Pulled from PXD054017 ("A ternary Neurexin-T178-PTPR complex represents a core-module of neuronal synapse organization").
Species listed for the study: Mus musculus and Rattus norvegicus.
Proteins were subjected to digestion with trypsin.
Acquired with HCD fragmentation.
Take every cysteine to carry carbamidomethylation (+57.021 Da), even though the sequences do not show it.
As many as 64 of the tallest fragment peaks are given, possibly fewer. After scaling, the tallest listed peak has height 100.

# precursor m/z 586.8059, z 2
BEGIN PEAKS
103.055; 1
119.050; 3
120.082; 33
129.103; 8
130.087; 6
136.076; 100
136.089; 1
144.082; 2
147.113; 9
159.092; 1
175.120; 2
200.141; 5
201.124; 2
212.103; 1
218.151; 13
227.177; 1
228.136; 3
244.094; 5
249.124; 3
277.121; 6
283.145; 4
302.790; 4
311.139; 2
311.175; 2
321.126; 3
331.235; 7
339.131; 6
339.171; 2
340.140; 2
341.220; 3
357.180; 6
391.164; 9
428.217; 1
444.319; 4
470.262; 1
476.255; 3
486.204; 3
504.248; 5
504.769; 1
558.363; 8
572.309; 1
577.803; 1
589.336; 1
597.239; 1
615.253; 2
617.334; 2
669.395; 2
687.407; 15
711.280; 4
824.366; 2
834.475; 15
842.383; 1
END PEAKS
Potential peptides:
1. [+27.9949]-FYFENLLAK 0.80
Measured neutral mass: 1171.597 Da
Fragment assignments: imm F at 120.08, y1-H2O+ at 129.10, y1-NH3+ at 130.09, imm Y at 136.08, y1+ at 147.11, y2-H2O+ at 200.14, y2-NH3+ at 201.12, y2+ at 218.15, int. LL at 227.18, int. NL at 228.14, int. EN at 244.09, int. FE-CO at 249.12, int. FE at 277.12, a2+ at 311.14, b2-H2O+ at 321.13, y3+ at 331.24, int. ENL-H2O at 339.17, int. NLL at 341.22, int. ENL at 357.18, int. FEN at 391.16, y4+ at 444.32, int. ENLL at 470.26, b3+ at 486.20, int. FENL at 504.25, y5+ at 558.36, prec-H2O++ at 577.80, b4-H2O+ at 597.24, b4+ at 615.25, y6-H2O+ at 669.40, y6+ at 687.41, b5-H2O+ at 711.28, b6-H2O+ at 824.37, y7+ at 834.48, b6+ at 842.38